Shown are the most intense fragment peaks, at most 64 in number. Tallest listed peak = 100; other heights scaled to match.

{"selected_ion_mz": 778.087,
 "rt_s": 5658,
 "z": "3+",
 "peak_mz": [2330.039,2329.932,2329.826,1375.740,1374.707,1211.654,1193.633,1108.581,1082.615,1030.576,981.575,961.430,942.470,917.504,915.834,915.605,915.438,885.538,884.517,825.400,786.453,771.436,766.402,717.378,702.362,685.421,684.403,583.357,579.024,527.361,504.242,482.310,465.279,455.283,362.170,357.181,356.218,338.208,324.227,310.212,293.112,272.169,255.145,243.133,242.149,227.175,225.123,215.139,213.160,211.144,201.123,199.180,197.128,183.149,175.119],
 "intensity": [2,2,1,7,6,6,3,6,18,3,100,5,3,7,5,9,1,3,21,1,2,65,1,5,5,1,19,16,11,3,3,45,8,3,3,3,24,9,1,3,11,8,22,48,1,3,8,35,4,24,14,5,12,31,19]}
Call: ELLVFDLQYETPLSTTPLPR
Confidence: 0.99
Mods: none
Calculated monoisotopic mass: 2331.2362 Da
Intensity explained: 86%
Backbone bonds with an ion: 15 of 19
Assignments: 175.119 is y1; 272.169 is y2; 482.310 is y4; 583.357 is y5; 684.403 is y6; 771.436 is y7; 884.517 is y8; 981.575 is y9; 1082.615 is y10; 1211.654 is y11; 1374.707 is y12; 243.133 is b2; 356.218 is b3; 455.283 is b4; 717.378 is b6; 255.145 is y2-NH3; 465.279 is y4-NH3; 1193.633 is y11-H2O; 225.123 is b2-H2O; 338.208 is b3-H2O; 215.139 is a2; 183.149 is int PL-CO; 199.180 is int LL-CO; 201.123 is int LS; 211.144 is int PL; 213.160 is int LV; 227.175 is int LL; 242.149 is int LQ; 293.112 is int YE; 362.170 is int VFD; 504.242 is int FDLQ

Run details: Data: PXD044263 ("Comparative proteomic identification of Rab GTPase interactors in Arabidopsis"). The biological source of the sample is Arabidopsis thaliana. The sample: strain: Col-0; material: roots; treatment: naphthyl acetic acid; dose: 5 µM; time: 3 days after treatment (17 days growth); medium: 0.3x Murashige and Skoog, 1% sucrose, liquid; extract: anti-GFP co-immunoprecipitation of crosslinked microsomes. The digest was prepared with trypsin. Spectra from Q Exactive.